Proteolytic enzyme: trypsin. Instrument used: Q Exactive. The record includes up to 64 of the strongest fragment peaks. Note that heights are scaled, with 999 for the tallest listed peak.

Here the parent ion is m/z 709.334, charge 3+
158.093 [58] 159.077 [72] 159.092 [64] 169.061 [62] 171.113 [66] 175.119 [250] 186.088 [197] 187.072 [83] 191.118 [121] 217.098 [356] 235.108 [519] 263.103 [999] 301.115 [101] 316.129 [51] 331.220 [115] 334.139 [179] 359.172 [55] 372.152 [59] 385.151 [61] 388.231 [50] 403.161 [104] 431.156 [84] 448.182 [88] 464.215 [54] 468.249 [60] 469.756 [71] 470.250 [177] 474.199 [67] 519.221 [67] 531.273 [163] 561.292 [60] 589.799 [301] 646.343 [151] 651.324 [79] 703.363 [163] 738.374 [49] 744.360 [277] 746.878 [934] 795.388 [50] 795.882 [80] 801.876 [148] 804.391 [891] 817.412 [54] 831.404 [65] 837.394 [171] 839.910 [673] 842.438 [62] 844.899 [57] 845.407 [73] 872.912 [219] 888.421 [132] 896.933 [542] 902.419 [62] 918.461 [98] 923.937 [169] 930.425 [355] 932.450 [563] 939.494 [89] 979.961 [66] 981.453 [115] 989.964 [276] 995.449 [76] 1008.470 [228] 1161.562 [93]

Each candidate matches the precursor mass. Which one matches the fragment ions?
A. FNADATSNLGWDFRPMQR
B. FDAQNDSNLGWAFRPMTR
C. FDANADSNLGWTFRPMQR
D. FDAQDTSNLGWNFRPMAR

Option C. In terms of matched b and y ions, the counts are 7 for A, 7 for B, 17 for C and 6 for D.

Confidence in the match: 99%
Peak annotations:
y(1) +R: 175.119
y(4) +PMQ: 531.273
y(7)^2+ +TFR: 468.249
y(8)^2+ +W: 561.292
y(9)^2+ +G: 589.799
y(10)^2+ +L: 646.343
y(11)^2+ +N: 703.363
y(12)^2+ +S: 746.878
y(13)^2+ +D: 804.391
y(14)^2+ +A: 839.910
y(15)^2+ +N: 896.933
y(16)^2+ +A: 932.450
y(17)^2+ +D: 989.964
b(2) +FD: 263.103
b(3) +A: 334.139
b(4) +N: 448.182
b(5) +A: 519.221
y(1)-NH3: 158.093
y(6)-NH3: 817.412
y(7)-NH3: 918.461
y(9)-NH3: 1161.562
y(13)-H2O^2+: 795.388
y(13)-NH3^2+: 795.882
y(14)-NH3^2+: 831.404
y(15)-NH3^2+: 888.421
y(16)-NH3^2+: 923.937
y(17)-NH3^2+: 981.453
b(3)-H2O: 316.129
b(4)-NH3: 431.156
a(2): 235.108
internal DA-CO: 159.077
internal LG: 171.113
internal AN: 186.088
internal DA: 187.072
internal DAN: 301.115
internal DANA: 372.152
W immonium: 159.092